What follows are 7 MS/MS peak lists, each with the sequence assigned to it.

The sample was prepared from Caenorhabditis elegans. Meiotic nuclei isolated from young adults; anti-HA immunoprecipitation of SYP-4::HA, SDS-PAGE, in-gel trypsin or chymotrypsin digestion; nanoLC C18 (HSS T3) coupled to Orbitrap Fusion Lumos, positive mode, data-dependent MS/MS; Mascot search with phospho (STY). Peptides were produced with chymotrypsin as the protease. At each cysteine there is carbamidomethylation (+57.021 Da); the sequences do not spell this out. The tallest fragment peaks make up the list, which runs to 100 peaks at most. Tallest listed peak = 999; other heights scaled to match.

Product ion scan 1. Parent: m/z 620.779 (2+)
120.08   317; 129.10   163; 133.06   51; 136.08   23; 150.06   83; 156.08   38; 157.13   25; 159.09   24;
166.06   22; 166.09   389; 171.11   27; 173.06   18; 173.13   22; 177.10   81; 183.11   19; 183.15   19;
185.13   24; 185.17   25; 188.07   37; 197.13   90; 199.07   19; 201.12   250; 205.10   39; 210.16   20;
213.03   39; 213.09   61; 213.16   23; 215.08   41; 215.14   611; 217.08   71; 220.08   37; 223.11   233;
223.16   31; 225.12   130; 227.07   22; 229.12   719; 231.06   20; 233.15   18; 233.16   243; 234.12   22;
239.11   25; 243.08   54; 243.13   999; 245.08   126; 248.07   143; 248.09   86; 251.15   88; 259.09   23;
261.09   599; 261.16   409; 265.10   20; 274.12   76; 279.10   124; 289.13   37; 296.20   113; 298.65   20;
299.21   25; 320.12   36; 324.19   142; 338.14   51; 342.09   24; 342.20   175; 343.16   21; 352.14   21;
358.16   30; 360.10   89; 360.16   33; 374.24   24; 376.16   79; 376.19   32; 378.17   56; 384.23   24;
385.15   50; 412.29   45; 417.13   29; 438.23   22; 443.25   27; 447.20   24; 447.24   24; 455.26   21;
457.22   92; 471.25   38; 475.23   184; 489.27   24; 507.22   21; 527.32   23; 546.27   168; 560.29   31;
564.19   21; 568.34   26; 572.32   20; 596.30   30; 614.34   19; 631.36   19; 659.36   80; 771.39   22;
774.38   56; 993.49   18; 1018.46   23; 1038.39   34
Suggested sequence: SCKVAIDEDGF
Reliability: near certain
Other contenders: none close
Modified residues: only the fixed ones
Explained intensity: 25%
Measured neutral mass: 1239.543 Da
Residues whose order the peaks leave open: S1-C2
Labelled peaks:
| m/z | ion |
|---|---|
| 120.08 | F immonium |
| 166.09 | y1 |
| 205.10 | y2-H2O |
| 220.08 | a2 |
| 223.11 | y2 |
| 248.07 | b2 |
| 299.21 | int. KVA |
| 320.12 | y3-H2O |
| 338.14 | y3 |
| 342.09 | int. DED-H2O |
| 358.16 | int. IDE |
| 360.10 | int. DED |
| 376.16 | b3 |
| 412.29 | int. KVAI |
| 417.13 | int. DEDG |
| 447.24 | a4 |
| 457.22 | b4-H2O |
| 475.23 | b4 |
| 546.27 | b5 |
| 564.19 | y5-H2O |
| 631.36 | a6 |
| 659.36 | b6 |
| 774.38 | b7 |
| 993.49 | y9 |
| 1018.46 | b9 |

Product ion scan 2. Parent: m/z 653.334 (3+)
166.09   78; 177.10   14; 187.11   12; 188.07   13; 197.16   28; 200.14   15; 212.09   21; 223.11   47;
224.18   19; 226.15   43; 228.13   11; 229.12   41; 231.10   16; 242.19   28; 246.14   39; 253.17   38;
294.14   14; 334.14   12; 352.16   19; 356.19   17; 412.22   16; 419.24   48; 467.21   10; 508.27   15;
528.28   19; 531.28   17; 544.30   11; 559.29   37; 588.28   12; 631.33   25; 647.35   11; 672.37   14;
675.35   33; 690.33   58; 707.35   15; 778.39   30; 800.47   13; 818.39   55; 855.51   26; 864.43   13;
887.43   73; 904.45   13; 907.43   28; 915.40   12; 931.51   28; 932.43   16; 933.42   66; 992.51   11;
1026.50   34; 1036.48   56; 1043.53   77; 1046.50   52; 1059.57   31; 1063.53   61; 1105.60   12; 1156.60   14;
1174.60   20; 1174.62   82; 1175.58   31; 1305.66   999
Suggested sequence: FDTKRSEKILTEESAGF
Reliability: very likely
Other contenders: none close
Modified residues: none
Explained intensity: 8%
Measured neutral mass: 1956.980 Da
Residues whose order the peaks leave open: F1-E7, L10-S14
Labelled peaks:
| m/z | ion |
|---|---|
| 166.09 | y1 |
| 223.11 | y2 |
| 294.14 | y3 |
| 544.30 | b9-H2O++ |
| 631.33 | b5-NH3 |
| 864.43 | b7 |
| 992.51 | b8 |
| 1105.60 | b9 |

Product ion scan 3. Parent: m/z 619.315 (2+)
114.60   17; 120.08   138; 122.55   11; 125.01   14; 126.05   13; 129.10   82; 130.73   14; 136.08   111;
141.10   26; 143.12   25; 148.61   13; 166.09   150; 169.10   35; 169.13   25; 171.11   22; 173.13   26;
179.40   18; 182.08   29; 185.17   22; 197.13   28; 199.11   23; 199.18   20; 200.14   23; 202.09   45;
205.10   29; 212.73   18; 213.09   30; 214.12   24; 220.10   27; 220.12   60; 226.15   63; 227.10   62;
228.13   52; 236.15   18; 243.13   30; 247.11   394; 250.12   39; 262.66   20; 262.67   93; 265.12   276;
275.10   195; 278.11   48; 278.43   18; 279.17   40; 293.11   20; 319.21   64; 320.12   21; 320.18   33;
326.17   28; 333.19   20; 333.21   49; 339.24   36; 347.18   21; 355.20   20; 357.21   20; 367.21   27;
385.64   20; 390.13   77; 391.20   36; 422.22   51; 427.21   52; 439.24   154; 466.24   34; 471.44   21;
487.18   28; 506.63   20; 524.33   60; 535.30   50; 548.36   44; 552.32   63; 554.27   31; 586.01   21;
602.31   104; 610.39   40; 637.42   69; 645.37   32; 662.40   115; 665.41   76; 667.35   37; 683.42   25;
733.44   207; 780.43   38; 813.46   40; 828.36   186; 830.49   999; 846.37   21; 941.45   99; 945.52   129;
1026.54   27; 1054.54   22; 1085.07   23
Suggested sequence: EYDPANRLLF
Reliability: near certain
Other contenders: none close
Modified residues: none
Explained intensity: 56%
Measured neutral mass: 1236.615 Da
Residues whose order the peaks leave open: E1-Y2
Labelled peaks:
| m/z | ion |
|---|---|
| 120.08 | F immonium |
| 136.08 | Y immonium |
| 141.10 | int. PA-CO |
| 166.09 | y1 |
| 169.10 | int. PA |
| 213.09 | int. DP |
| 265.12 | a2 |
| 275.10 | b2-H2O |
| 279.17 | y2 |
| 293.11 | b2 |
| 390.13 | b3-H2O |
| 439.24 | int. PANR |
| 487.18 | b4-H2O |
| 548.36 | y4 |
| 552.32 | int. PANRL |
| 645.37 | y5-NH3 |
| 662.40 | y5 |
| 665.41 | int. PANRLL |
| 733.44 | y6 |
| 813.46 | y7-NH3 |
| 828.36 | b7-H2O |
| 830.49 | y7 |
| 846.37 | b7 |
| 941.45 | b8-H2O |
| 945.52 | y8 |
| 1054.54 | b9-H2O |

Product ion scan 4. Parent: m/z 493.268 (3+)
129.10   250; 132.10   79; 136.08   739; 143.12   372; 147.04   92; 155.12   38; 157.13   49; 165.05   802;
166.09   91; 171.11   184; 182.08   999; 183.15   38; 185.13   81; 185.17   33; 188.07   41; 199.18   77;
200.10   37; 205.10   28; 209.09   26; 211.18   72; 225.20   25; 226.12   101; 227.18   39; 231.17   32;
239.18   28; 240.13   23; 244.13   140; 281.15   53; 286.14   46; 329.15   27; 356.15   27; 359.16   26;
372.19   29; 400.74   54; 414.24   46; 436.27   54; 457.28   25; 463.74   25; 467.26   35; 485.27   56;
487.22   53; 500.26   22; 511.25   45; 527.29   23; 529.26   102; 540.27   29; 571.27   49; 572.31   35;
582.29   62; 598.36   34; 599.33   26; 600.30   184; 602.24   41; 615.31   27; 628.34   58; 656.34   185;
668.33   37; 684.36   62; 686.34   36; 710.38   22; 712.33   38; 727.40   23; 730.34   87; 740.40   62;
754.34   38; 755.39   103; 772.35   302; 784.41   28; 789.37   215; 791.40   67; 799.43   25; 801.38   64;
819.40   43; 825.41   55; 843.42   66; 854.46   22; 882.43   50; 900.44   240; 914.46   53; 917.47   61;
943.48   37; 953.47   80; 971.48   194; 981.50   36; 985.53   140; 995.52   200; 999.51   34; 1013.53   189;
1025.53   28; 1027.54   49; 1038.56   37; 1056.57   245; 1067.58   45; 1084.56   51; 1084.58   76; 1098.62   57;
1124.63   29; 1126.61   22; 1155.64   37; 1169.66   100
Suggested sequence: GLDKDAGDKIIAVY
Reliability: near certain
Other contenders: none close
Modified residues: none
Explained intensity: 48%
Measured neutral mass: 1476.782 Da
Residues whose order the peaks leave open: G1-L2, G7-D8
Labelled peaks:
| m/z | ion |
|---|---|
| 136.08 | Y immonium |
| 143.12 | a2 |
| 157.13 | int. IA-CO |
| 171.11 | b2 |
| 182.08 | y1 |
| 185.13 | int. IA |
| 199.18 | int. II-CO |
| 227.18 | int. II |
| 244.13 | int. DK |
| 281.15 | y2 |
| 286.14 | b3 |
| 359.16 | int. DKD |
| 372.19 | int. KDAG |
| 414.24 | b4 |
| 511.25 | b5-H2O |
| 529.26 | b5 |
| 572.31 | a6 |
| 582.29 | b6-H2O |
| 599.33 | b12++ |
| 600.30 | b6 |
| 754.34 | b8-H2O |
| 772.35 | b8 |
| 882.43 | b9-H2O |
| 900.44 | b9 |
| 985.53 | a10 |
| 995.52 | b10-H2O |
| 1013.53 | b10 |
| 1098.62 | a11 |
| 1126.61 | b11 |

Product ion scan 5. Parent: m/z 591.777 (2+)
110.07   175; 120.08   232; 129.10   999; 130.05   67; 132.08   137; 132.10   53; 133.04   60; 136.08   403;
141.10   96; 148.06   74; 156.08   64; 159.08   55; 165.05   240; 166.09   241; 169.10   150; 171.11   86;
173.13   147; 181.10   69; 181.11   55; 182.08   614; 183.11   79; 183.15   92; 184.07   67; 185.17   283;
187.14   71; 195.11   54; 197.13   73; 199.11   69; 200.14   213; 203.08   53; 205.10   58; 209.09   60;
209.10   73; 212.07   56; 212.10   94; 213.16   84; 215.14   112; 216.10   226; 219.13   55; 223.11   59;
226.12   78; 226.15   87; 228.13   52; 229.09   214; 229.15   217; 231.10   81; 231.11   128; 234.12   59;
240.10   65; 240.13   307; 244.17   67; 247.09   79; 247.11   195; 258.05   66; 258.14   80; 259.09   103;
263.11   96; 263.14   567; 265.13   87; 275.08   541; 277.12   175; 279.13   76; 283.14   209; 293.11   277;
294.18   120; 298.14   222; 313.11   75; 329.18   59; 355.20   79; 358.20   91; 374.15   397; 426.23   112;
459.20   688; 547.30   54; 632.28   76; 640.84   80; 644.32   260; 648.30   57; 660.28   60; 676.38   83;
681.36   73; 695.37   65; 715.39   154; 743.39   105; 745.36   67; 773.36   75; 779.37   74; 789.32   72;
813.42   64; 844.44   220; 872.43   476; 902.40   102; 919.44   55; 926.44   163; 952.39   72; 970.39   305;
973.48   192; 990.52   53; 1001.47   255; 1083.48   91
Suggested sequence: VLCRDVEEY
Reliability: near certain
Other contenders: none close
Modified residues: only the fixed ones
Explained intensity: 26%
Measured neutral mass: 1181.539 Da
Residues whose order the peaks leave open: C3-D5
Labelled peaks:
| m/z | ion |
|---|---|
| 133.04 | C(cam) immonium |
| 136.08 | Y immonium |
| 182.08 | y1 |
| 185.17 | a2 |
| 213.16 | b2 |
| 293.11 | y2-H2O |
| 644.32 | b5 |
| 715.39 | a6 |
| 743.39 | b6 |
| 844.44 | a7 |
| 872.43 | b7 |
| 952.39 | y7-H2O |
| 970.39 | y7 |
| 973.48 | a8 |
| 1001.47 | b8 |
| 1083.48 | y8 |

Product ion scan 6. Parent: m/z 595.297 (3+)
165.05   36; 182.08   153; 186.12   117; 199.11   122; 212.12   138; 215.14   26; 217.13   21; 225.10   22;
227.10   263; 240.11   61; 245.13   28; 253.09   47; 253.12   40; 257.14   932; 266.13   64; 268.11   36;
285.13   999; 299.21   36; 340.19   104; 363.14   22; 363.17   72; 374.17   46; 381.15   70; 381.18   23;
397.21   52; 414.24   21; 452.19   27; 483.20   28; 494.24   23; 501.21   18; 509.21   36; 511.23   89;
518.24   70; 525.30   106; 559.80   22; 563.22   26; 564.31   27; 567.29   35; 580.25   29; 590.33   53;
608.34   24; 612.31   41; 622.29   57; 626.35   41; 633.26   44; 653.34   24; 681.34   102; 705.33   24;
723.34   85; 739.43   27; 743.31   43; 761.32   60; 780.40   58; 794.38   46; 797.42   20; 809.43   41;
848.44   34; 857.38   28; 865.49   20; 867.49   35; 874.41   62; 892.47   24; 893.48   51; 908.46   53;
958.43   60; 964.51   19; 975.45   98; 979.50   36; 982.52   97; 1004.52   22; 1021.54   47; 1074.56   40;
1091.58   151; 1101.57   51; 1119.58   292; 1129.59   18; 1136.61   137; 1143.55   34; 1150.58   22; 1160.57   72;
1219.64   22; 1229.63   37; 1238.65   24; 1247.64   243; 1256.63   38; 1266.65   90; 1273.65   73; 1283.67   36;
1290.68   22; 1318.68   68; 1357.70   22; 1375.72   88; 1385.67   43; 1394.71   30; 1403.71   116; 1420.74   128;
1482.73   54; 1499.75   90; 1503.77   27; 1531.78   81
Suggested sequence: HFPELGKTIQDHQAY
Reliability: near certain
Other contenders: none close
Modified residues: none
Explained intensity: 64%
Measured neutral mass: 1782.869 Da
Residues whose order the peaks leave open: H1-F2, P3-E4
Labelled peaks:
| m/z | ion |
|---|---|
| 182.08 | y1 |
| 186.12 | int. GK |
| 199.11 | int. PE-CO |
| 215.14 | int. TI |
| 217.13 | int. FP-CO |
| 225.10 | int. DH-CO |
| 227.10 | int. PE |
| 245.13 | int. FP |
| 253.09 | int. DH |
| 253.12 | y2 |
| 257.14 | a2 |
| 266.13 | int. HQ |
| 285.13 | b2 |
| 299.21 | int. LGK |
| 340.19 | int. PEL |
| 363.17 | y3-H2O |
| 374.17 | int. FPE |
| 381.15 | int. QDH |
| 381.18 | y3 |
| 397.21 | int. PELG |
| 452.19 | int. DHQA |
| 494.24 | int. IQDH |
| 501.21 | y4-NH3 |
| 509.21 | int. QDHQ |
| 511.23 | b4 |
| 518.24 | y4 |
| 525.30 | int. PELGK |
| 626.35 | int. PELGKT |
| 633.26 | y5 |
| 653.34 | a6 |
| 681.34 | b6 |
| 743.31 | y6-H2O |
| 761.32 | y6 |
| 809.43 | b7 |
| 857.38 | y7-NH3 |
| 874.41 | y7 |
| 892.47 | b8-H2O |
| 958.43 | y8-NH3 |
| 975.45 | y8 |
| 1143.55 | y10-NH3 |
| 1160.57 | y10 |
| 1238.65 | a11 |
| 1256.63 | y11-NH3 |
| 1266.65 | b11 |
| 1273.65 | y11 |
| 1375.72 | a12 |
| 1385.67 | y12-NH3 |
| 1403.71 | b12 |
| 1482.73 | y13-NH3 |
| 1499.75 | y13 |

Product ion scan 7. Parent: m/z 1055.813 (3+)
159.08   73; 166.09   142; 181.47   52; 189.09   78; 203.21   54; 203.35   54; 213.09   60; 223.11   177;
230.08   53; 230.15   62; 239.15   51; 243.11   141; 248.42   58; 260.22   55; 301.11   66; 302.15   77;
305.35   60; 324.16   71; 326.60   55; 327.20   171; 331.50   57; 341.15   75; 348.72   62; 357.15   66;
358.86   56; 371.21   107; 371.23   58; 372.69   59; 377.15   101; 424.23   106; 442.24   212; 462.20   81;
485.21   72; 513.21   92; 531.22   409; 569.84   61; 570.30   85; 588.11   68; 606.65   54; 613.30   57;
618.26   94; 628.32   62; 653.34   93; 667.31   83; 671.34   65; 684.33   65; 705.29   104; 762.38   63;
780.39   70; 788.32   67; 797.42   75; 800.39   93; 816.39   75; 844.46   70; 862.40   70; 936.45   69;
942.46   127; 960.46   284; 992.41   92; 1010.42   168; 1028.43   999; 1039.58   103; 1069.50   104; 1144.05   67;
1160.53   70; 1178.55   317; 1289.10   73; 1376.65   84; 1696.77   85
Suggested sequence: GGQKAGATESSGFPTKETSTSQPGFGGDSSTGF
Reliability: very likely
Other contenders: none close
Modified residues: none
Explained intensity: 55%
Measured neutral mass: 3164.417 Da
Residues whose order the peaks leave open: G1-Q3, G6-A7, S10-F13, P14-T15, K16-Q22, P23-S30
Labelled peaks:
| m/z | ion |
|---|---|
| 159.08 | int. TG |
| 166.09 | y1 |
| 189.09 | int. TS |
| 223.11 | y2 |
| 230.08 | int. GGD |
| 230.15 | int. TK |
| 243.11 | b3 |
| 302.15 | int. GFP |
| 324.16 | y3 |
| 327.20 | int. PTK |
| 371.21 | b4 |
| 377.15 | int. FGGD |
| 424.23 | b5-H2O |
| 442.24 | b5 |
| 531.22 | int. PGFGGD |
| 570.30 | b7 |
| 653.34 | b8-H2O |
| 671.34 | b8 |
| 800.39 | b9 |
| 1010.42 | y11-H2O |
| 1028.43 | y11 |
| 1069.50 | b22++ |
| 1160.53 | b13-H2O |
| 1178.55 | b13 |
| 1376.65 | b15 |